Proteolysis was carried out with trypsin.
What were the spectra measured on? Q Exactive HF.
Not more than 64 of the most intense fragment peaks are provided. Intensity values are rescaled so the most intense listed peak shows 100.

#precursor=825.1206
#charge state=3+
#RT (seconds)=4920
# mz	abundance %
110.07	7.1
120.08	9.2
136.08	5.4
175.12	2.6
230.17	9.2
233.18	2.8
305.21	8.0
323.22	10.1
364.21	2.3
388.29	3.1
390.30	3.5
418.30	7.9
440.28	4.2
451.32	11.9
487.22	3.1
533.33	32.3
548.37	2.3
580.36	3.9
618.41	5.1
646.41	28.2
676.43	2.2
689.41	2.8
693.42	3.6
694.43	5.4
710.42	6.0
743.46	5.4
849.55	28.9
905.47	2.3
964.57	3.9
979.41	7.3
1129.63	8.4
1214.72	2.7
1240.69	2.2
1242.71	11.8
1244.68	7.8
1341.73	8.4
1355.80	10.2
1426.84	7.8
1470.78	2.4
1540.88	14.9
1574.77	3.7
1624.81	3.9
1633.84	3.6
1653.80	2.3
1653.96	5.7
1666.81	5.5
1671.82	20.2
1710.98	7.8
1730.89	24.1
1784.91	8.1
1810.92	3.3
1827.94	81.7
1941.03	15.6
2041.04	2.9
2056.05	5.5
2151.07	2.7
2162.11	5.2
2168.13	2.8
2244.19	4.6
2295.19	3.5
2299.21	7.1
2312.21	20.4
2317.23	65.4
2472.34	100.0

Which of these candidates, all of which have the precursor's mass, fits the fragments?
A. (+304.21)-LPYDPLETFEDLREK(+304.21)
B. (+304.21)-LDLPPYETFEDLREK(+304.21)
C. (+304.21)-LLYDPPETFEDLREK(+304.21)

B ((+304.21)-LDLPPYETFEDLREK(+304.21)). Tally of matched b and y ions: 10 for A, 17 for B and 10 for C.

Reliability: firm
Labelled peaks: y1 451.32, y2 580.36, y4 849.55, y5 964.57, y7 1240.69, y8 1341.73, y9 1470.78, y10 1633.84, y11 1730.89, y12 1827.94, y13 1941.03, y14 2056.05, b1 418.30, b2 533.33, b3 646.41, b4 743.46, b11 1624.81, y12-NH3 1810.92, y12-H2O(2+) 905.47, a1 390.30, a3 618.41, int(PPYE) 487.22, immonium F 120.08, immonium Y 136.08, tag ion 305.21